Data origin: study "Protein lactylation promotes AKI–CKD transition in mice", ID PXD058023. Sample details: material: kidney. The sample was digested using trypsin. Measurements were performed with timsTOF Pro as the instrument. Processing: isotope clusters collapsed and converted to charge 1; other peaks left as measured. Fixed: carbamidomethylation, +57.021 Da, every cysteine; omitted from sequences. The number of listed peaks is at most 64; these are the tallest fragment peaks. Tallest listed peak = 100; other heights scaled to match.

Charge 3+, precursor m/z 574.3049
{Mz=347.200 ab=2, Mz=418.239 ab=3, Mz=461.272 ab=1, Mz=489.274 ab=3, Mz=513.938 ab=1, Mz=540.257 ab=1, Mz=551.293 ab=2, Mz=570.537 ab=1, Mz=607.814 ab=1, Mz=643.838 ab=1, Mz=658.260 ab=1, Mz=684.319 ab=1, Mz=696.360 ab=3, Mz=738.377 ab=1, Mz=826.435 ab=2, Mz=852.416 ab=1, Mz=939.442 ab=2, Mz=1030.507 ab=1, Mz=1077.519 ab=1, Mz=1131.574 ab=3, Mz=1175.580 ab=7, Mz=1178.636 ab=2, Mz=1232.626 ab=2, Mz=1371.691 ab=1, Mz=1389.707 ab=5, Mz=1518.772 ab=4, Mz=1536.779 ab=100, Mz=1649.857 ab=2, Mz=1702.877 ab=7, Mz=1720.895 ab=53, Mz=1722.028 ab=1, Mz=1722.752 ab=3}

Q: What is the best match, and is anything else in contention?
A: AIFK(hib)VHSDFTAAATR, probability 90%

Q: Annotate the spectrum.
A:
y3 347.20
y4 418.24
int. FK(hib)V 461.27
y5 489.27
b10-H2O(2+) 607.81
y8 852.42
y9 939.44
b9 1131.57
y11 1175.58
b10 1232.63
y12-H2O 1371.69
y12 1389.71
y13-H2O 1518.77
y13 1536.78
y14 1649.86
p 1720.90